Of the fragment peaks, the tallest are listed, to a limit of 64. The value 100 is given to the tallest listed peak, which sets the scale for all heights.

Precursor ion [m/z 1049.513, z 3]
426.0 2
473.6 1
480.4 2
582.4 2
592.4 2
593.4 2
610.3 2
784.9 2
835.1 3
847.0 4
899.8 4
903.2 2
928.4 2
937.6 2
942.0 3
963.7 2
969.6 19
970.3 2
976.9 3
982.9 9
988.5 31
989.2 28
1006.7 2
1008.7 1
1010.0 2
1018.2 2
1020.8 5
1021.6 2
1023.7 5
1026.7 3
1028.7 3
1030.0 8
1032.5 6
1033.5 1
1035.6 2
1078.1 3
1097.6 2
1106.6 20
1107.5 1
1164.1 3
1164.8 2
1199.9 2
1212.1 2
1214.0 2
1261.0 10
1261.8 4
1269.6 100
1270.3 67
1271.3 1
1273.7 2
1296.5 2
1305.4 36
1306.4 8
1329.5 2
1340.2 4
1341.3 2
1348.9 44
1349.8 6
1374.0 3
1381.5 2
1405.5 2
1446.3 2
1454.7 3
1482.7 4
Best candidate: no peptide assigned

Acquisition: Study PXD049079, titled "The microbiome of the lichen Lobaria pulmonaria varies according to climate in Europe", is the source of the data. The peptides come from proteins digested with trypsin. How were the spectra acquired? On LTQ Orbitrap Elite, using CID. Fragment masses are of low resolution, good to about 0.5 m/z.